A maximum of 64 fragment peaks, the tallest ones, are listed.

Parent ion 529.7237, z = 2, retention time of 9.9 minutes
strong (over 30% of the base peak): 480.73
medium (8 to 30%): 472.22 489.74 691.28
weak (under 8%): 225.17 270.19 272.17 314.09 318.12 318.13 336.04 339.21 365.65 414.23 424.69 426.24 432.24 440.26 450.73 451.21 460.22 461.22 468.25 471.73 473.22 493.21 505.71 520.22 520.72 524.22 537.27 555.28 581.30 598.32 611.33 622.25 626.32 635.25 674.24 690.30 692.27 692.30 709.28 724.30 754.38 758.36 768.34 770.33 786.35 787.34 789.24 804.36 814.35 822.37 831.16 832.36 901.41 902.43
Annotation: 493.21 (y4) | 622.25 (y5) | 270.19 (b2) | 724.30 (b6) | 318.12 (y2-NH3) | 691.28 (y6-H3PO4) | 804.36 (y7-H3PO4) | 339.21 (b3-H3PO4) | 468.25 (b4-H3PO4) | 555.28 (b5-H3PO4) | 635.25 (b5-H2O) | 318.13 (b5-H2O++) | 626.32 (b6-H3PO4) | 786.35 (b7-H3PO4) | 480.73 (p-H3PO4++) | 520.72 (p-H2O++)
Likeliest peptide: RLS(+79.97)ESAC(+57.02)R
Match probability: 99%
Mods: phosphorylation on S3 and carbamidomethylation on C7 | Theoretical neutral mass: 1057.4376 Da | Source protein: Son of sevenless homolog 1 (SOS1, Q07889) | Stretches of unproven order: R1-L2, S5-A6, C7-R8

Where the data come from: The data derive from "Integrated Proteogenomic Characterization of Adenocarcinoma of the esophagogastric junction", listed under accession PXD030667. The sample derives from Homo sapiens. The digestion used trypsin. Instrument for these spectra: autoflex.